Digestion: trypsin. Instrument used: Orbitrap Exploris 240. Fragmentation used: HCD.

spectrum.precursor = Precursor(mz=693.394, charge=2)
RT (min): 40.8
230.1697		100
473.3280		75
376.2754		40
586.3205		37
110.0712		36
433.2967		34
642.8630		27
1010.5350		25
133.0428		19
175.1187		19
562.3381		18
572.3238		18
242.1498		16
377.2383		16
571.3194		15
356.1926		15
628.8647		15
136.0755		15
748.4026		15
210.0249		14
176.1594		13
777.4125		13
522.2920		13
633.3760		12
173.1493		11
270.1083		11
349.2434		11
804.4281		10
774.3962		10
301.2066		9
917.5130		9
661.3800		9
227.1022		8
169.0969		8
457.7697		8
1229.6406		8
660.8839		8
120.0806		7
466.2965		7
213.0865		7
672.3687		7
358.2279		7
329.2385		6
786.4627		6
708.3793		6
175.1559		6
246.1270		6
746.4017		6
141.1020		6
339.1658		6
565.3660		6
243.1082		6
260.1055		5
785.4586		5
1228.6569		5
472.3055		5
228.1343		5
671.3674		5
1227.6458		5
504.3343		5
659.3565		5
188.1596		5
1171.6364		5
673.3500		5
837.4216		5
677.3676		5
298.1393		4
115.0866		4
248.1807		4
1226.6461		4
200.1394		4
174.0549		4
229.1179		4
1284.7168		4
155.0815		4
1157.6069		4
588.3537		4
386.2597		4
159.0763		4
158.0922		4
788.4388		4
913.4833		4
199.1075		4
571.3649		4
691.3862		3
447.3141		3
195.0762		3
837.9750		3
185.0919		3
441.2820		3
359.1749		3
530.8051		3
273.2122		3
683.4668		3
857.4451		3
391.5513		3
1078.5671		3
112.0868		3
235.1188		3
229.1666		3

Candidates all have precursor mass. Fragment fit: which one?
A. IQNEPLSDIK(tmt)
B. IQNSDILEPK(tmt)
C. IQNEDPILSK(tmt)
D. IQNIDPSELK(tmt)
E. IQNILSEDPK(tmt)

IQNILSEDPK(tmt), listed as E. Matches among the b and y ions: 4 for A, 5 for B, 4 for C, 5 for D and 7 for E.

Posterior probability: 99%
Ion assignments: 230.17: whole tag; 242.15: b(2); 339.17: b(3)-NH3; 356.19: b(3); 376.28: y(1); 473.33: y(2); 588.35: y(3); 804.43: y(5); 917.51: y(6)